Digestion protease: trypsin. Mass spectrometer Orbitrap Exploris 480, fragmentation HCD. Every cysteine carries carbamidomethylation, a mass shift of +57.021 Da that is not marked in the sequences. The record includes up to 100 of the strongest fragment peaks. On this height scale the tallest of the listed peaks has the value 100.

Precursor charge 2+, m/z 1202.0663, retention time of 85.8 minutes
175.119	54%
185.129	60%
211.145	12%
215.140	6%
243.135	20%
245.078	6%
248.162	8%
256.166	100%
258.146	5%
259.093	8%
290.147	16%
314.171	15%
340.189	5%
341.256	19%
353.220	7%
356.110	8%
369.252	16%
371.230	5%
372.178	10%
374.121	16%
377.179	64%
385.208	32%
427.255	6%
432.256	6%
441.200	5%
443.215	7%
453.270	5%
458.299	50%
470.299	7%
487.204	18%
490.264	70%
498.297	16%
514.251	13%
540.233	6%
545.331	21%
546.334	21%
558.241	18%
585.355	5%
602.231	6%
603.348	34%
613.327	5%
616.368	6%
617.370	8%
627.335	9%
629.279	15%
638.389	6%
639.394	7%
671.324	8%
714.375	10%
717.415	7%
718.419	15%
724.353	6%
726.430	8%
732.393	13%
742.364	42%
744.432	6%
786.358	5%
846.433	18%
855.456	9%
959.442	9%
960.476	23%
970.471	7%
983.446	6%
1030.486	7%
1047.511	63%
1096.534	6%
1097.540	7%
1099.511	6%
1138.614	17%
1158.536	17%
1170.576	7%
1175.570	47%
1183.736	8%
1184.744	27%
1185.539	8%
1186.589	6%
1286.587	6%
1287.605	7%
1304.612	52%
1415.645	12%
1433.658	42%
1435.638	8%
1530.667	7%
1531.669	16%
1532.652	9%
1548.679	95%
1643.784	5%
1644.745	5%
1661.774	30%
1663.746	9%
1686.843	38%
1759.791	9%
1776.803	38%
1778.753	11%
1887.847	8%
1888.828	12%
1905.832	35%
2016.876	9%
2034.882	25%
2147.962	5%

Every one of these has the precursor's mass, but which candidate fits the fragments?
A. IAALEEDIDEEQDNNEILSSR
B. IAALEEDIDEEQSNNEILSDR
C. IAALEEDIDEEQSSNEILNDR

Select B (IAALEEDIDEEQSNNEILSDR). Per candidate, the matched b and y ions number 20 for A, 27 for B and 24 for C.

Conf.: confident, 99%
Assigned peaks:
175.119 y1
185.129 b2
215.140 int. LE-28
243.135 int. LE
245.078 int. ED
256.166 b3
259.093 int. EE
290.147 y2
314.171 int. ALE
341.256 a4
356.110 int. EED-18
369.252 b4
372.178 int. LEE
374.121 int. EED
377.179 y3
385.208 int. AALE
443.215 int. ALEE
470.299 a5
487.204 int. LEED
490.264 y4
498.297 b5
603.348 y5
627.335 b6
714.375 y6-18
724.353 b7-18
732.393 y6
742.364 b7
846.433 y7
855.456 b8
960.476 y8
970.471 b9
1030.486 y9-17
1047.511 y9
1099.511 b10
1158.536 y10-17
1175.570 y10
1304.612 y11
1415.645 y12-18
1433.658 y12
1530.667 y13-18
1531.669 y13-17
1548.679 y13
1644.745 y14-17
1661.774 y14
1776.803 y15
1888.828 y16-17
1905.832 y16
2016.876 y17-18
2034.882 y17
2147.962 y18